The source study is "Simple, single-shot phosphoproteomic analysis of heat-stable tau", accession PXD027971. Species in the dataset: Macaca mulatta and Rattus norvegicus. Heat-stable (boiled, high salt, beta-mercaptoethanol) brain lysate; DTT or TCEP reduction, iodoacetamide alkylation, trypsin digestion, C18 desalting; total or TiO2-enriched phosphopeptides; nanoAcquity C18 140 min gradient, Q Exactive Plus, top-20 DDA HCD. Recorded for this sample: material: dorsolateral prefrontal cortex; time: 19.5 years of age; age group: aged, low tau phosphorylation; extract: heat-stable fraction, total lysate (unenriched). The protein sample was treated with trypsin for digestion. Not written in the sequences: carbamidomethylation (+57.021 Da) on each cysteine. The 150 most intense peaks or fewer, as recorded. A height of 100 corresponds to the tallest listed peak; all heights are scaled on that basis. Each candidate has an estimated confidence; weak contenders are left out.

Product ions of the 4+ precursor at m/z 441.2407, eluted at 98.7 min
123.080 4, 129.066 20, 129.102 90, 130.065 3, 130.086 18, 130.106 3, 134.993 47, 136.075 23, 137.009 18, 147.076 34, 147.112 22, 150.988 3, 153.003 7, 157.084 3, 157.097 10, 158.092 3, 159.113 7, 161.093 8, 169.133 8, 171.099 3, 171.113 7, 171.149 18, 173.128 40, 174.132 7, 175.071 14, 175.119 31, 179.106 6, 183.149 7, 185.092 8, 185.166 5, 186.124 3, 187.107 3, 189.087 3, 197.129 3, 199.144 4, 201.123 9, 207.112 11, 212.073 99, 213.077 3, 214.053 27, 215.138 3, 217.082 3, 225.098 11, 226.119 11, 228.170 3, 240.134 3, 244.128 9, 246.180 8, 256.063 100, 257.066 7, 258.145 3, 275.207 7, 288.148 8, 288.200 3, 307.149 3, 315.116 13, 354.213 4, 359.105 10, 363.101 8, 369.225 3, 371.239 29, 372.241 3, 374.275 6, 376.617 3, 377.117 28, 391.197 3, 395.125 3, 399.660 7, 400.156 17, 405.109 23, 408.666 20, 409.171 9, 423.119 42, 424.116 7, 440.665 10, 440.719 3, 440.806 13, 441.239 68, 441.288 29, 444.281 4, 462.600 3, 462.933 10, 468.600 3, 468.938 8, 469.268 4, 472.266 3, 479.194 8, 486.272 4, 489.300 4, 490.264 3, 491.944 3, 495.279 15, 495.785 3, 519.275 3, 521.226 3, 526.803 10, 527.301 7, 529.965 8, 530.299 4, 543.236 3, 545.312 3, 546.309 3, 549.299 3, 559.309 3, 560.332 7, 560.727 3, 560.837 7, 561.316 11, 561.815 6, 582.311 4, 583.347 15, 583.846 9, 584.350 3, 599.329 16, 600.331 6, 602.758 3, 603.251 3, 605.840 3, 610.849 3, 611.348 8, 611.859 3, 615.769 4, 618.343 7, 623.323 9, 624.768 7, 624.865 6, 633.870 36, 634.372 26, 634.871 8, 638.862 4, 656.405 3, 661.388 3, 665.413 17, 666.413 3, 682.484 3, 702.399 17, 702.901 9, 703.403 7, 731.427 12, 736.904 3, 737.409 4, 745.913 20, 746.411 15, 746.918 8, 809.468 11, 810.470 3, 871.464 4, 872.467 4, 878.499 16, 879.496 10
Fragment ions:
175.12: y1 +R
371.24: y3 +PV
186.12: y3++
599.33: y5 +PM
809.47: y7 +PI
526.80: y9++ +SR
583.35: y10++ +I
633.87: y11++ +T
702.40: y12++ +H
468.60: y12+++
745.91: y13++ +S
529.97: y14+++ +P
175.07: b2 +SS
582.31: b11++
158.09: y1-NH3
354.21: y3-NH3
624.87: y11-H2O++
736.90: y13-H2O++
737.41: y13-NH3++
147.08: a2
244.13: a3
441.24: prec++++
372.24: y3 isotope
527.30: y9++ isotope
530.30: y14+++ isotope
583.85: y10++ isotope
584.35: y10++ 2nd isotope
600.33: y5 isotope
634.37: y11++ isotope
634.87: y11++ 2nd isotope
702.90: y12++ isotope
703.40: y12++ 2nd isotope
746.41: y13++ isotope
746.92: y13++ 2nd isotope
810.47: y7 isotope
Suggested sequence: SSPSHTISRPIPMPVR (firm)
PTMs: none; Molecular formula: C76H128N24O22S; Calculated mass: 1760.9356 Da; Error: -1.1 ppm; Cleavages seen: 10 of 15; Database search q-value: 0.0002; Residues the ladder does not order: S8-R9, P10-I11, P12-M13, P14-V15